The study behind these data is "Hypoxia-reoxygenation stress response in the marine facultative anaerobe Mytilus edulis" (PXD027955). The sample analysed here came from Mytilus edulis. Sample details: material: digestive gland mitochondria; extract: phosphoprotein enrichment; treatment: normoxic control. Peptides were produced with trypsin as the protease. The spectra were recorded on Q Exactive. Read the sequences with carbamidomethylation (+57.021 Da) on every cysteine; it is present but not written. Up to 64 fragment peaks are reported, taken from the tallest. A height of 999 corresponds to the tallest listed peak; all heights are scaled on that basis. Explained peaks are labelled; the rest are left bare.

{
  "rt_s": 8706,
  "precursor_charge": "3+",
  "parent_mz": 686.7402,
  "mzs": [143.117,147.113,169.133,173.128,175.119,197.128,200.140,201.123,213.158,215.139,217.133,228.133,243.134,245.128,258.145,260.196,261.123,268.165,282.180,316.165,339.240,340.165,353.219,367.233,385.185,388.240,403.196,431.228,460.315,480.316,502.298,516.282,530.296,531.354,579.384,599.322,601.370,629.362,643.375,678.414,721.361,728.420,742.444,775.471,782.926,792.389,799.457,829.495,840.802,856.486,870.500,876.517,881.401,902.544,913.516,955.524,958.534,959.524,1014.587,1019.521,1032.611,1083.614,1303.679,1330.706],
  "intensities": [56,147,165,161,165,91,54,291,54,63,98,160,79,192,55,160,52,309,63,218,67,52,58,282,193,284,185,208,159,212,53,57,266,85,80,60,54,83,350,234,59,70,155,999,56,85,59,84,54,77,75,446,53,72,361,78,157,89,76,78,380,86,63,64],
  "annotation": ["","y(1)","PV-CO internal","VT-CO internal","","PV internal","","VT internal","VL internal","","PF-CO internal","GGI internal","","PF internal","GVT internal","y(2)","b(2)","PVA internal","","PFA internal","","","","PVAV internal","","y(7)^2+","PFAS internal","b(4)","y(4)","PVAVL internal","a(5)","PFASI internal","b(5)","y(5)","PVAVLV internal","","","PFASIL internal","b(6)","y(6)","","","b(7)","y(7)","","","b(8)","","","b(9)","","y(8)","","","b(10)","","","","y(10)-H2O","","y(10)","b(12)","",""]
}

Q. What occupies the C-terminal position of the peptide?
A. Lysine, written K.

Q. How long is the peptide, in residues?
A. Peptide length = 21 residues.

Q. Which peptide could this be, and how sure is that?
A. YPVAVLVGGGIGVTPFASILK
Certainty: 99%

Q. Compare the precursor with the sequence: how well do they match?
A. Using the theoretical m/z of 686.7381, one obtains an error of +3.0 ppm.

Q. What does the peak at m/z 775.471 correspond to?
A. The peak at m/z 775.471 is the ion y(7), which here means the last 7 residues (PFASILK), charge 1+.

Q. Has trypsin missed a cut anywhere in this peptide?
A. No missed cleavages.